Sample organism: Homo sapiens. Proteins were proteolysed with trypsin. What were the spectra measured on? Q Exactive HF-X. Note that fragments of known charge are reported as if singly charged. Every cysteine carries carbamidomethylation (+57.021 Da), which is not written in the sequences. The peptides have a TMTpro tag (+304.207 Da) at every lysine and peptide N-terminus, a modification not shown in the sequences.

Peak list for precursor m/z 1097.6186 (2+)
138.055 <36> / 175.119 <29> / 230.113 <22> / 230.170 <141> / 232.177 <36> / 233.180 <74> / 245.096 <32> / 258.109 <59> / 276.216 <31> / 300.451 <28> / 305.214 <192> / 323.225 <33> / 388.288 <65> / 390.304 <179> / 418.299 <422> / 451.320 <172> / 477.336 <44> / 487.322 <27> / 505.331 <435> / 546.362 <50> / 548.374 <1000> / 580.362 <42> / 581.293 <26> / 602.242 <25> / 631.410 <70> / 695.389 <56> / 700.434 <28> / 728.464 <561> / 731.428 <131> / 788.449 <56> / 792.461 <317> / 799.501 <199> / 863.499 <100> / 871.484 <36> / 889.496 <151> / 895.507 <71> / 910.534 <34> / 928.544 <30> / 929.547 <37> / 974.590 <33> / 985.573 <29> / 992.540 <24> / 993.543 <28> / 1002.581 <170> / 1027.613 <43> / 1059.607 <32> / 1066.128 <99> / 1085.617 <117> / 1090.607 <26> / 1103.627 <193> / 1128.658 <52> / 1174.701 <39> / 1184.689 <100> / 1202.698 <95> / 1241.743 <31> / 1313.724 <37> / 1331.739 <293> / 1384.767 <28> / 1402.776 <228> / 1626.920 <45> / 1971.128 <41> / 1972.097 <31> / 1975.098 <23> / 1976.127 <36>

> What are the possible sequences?
LSPEGTLTVEAPM(+15.99)PK
Chance of being right: 85%
Competing matches: LSPEGTLTVEAP(+15.99)MPK - 15%
The doubt is over which residue is modified.

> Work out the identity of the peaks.
245.096 int(PM(+15.99)); 305.214 intact tag; 390.304 a1; 418.299 b1; 451.320 y1; 477.336 a2; 487.322 b2-H2O; 505.331 b2; 548.374 y2; 631.410 y3-CH4SO; 695.389 y10-NH3 2+; 728.464 y4-CH4SO; 731.428 b4; 788.449 b5; 792.461 y4; 799.501 y5-CH4SO; 863.499 y5; 871.484 b6-H2O; 889.496 b6; 928.544 y6-CH4SO; 974.590 a7; 992.540 y6; 993.543 y6 M+1; 1002.581 b7; 1027.613 y7-CH4SO; 1085.617 b8-H2O; 1103.627 b8; 1128.658 y8-CH4SO; 1174.701 a9; 1184.689 b9-H2O; 1202.698 b9; 1241.743 y9-CH4SO; 1313.724 b10-H2O; 1331.739 b10; 1384.767 b11-H2O; 1402.776 b11

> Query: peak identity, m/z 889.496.
Assignment for m/z 889.496: b6, i.e. the first 6 residues (LSPEGT), charge 1+.